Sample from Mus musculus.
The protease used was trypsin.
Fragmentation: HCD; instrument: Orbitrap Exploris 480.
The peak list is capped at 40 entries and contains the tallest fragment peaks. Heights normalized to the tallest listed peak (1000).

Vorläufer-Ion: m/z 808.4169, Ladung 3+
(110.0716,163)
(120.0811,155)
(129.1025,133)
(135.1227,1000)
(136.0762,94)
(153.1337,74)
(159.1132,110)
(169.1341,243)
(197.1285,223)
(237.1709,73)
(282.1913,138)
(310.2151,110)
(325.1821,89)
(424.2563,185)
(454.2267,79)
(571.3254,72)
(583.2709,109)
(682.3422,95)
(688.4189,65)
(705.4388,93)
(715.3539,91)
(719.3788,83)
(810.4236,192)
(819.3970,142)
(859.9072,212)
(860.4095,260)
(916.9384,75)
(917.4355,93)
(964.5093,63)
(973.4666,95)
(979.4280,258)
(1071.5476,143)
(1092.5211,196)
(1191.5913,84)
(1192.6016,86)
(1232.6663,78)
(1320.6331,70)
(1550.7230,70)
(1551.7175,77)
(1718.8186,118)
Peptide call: K[Label:13C(6)]FPVLNPATEEVIC[Carbamidomethyl]HVEEGDK[Label:13C(6)] (99%)
Elemental formula: C94[13C]12H167N27O35S | Precursor mass error: +2.0 ppm | Cleavages seen: 15 of 20 | Observed mass: 2422.229 Da | Residues whose order the peaks leave open: K1-F2, P3-V4, P7-A8, T9-E10, G19-D20
Matched peaks: y(1) 153.1337, y(3) 325.1821, y(4) 454.2267, y(5) 583.2709, y(6) 682.3422, y(7) 819.3970, y(8) 979.4280, y(9) 1092.5211, y(10) 1191.5913, y(11) 1320.6331, y(13) 1550.7230, y(15) 1718.8186, y(15)²⁺ 859.9072, y(16)²⁺ 916.9384, y(17)²⁺ 973.4666, y(19)²⁺ 1071.5476, b(2) 282.1913, b(6) 705.4388, b(11) 1232.6663, y(1)-H2O 135.1227, b(6)-NH3 688.4189, int(PV-CO) 169.1341, int(PV) 197.1285, int(PVL) 310.2151, int(PVLN) 424.2563, imm. H 110.0716, imm. F 120.0811, y(15)²⁺ iso1 860.4095, y(16)²⁺ iso1 917.4355, y(10) iso1 1192.6016, y(13) iso1 1551.7175